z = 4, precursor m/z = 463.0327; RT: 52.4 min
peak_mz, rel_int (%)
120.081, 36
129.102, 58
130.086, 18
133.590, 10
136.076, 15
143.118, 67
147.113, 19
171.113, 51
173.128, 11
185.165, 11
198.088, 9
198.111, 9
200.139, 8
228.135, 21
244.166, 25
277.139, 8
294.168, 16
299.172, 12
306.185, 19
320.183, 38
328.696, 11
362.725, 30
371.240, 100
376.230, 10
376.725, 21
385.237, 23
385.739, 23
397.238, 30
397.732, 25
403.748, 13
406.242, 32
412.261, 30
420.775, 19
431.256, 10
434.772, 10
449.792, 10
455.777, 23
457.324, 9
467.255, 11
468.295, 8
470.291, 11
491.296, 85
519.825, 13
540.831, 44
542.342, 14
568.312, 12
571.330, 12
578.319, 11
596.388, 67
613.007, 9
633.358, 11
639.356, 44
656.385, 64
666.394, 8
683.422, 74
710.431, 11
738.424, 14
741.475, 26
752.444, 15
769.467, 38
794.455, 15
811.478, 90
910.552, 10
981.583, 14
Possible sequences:
1. KRSLGNLVAVQSPRVPK (prob. 0.99)
Modifications: none; Chemical formula: C81H145N27O22; Precursor error: -2.2 ppm; Cleavages seen: 10 of 16; Source protein: Rho GTPase-activating protein 190 isoform X1 (LOC113498072, A0A7E5VZJ4); Precursor neutral mass: 1848.102 Da
Fragment assignments:
129.10,y1-H2O
130.09,y1-NH3
143.12,int LG-CO
147.11,y1
171.11,int LG
200.14,int NL-CO
228.14,int NL
244.17,y2
299.17,int AVQ
320.18,b6-NH3²⁺
328.70,b6²⁺
376.23,b7-H2O²⁺
376.73,b7-NH3²⁺
385.24,b7²⁺
397.24,y7-H2O²⁺
397.73,y7-NH3²⁺
406.24,y7²⁺
434.77,b8²⁺
455.78,y8²⁺
468.30,b4-NH3
470.29,b9²⁺
491.30,y9²⁺
519.83,b10²⁺
540.83,y10²⁺
542.34,b5
596.39,y5
639.36,b6-NH3
656.39,b6
666.39,y6-NH3
683.42,y6
741.48,a7
752.44,b7-NH3
769.47,b7
794.46,y7-NH3
811.48,y7
910.55,y8
981.58,y9

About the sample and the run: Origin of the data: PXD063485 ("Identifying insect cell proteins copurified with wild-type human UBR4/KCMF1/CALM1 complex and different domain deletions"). The sample was taken from Trichoplusia ni. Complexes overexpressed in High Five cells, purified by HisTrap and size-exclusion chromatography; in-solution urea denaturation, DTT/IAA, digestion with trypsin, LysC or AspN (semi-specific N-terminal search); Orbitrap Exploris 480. Experimental condition: strain: High Five cells; material: purified recombinant human UBR4/KCMF1/CALM1 complex with copurified insect proteins; extract: HisTrap affinity and size-exclusion purification. Protease: trypsin. The peptide ions were fragmented by HCD; the mass spectrometer was Orbitrap Exploris 480.